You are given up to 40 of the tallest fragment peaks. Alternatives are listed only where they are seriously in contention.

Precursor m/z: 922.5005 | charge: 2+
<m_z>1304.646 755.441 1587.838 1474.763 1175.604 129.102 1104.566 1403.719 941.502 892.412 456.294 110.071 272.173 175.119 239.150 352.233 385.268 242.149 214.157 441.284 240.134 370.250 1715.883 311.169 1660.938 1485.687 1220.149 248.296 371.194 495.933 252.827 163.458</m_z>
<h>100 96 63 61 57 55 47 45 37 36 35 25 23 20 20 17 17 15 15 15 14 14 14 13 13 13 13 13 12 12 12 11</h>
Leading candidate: KQLAVEAYADAVEALPR
P(correct): 99%
Next best: none found
Modifications: none
Chemical formula: C82H134N22O26
Monoisotopic mass: 1842.9840 Da
Source protein: Thermosome subunit 3 (cct3, Q9HHA2)
Position in protein: 431-447
Measured neutral mass: 1842.986 Da
Order taken from the database: A9-D10, A11-E13, A14-L15
Fragment assignments:
175.119: y1 +R
272.173: y2 +P
456.294: y4 +AL
755.441: y7 +AVE
941.502: y9 +AD
1104.566: y10 +Y
1175.604: y11 +A
1304.646: y12 +E
1403.719: y13 +V
1474.763: y14 +A
1587.838: y15 +L
1715.883: y16 +Q
370.250: b3 +KQL
441.284: b4 +A
239.150: b2-H2O
240.134: b2-NH3
352.233: b3-H2O
214.157: internal QL-CO
242.149: internal QL
371.194: internal AVEA

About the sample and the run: The sample was prepared from Haloferax volcanii. Sample details: material: cytoplasmic extract, nickel affinity eluate; extract: His6-tag co-affinity isolation, tryptic digest. Digestion was done with trypsin. Instrument: LTQ Orbitrap Velos (fragmentation by HCD).